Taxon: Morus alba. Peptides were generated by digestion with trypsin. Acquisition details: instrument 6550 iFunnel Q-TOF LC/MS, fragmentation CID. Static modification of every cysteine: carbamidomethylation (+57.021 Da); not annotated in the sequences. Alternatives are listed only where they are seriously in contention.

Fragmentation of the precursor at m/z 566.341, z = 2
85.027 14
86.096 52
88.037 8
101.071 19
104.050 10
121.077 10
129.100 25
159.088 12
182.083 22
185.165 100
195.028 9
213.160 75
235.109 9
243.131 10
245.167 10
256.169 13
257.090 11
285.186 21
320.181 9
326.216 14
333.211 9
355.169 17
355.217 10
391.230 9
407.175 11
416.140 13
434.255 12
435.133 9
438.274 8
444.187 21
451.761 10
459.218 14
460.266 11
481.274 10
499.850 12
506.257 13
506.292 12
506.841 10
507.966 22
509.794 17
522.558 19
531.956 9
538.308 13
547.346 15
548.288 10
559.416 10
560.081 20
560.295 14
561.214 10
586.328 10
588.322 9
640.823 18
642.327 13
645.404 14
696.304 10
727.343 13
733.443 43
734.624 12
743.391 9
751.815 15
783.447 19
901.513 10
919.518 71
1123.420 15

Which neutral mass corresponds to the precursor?
1130.667 Da, where the mass equals 2 times (m/z − 1.00728).

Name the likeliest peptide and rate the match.
LVWSVLTSVK
Conf.: firm
Close rivals: n/a

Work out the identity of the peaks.
86.096 [imm. L/I], 129.100 [y1-18], 185.165 [a2], 213.160 [b2], 333.211 [y3], 434.255 [y4], 451.761 [y8-17^2], 460.266 [y8^2], 509.794 [y9^2], 547.346 [y5], 733.443 [y7], 901.513 [y8-18], 919.518 [y8]

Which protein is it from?
Acyl-CoA-binding domain-containing protein 4 (L484_007996, W9QKP3, Morus notabilis), residues 286 to 295.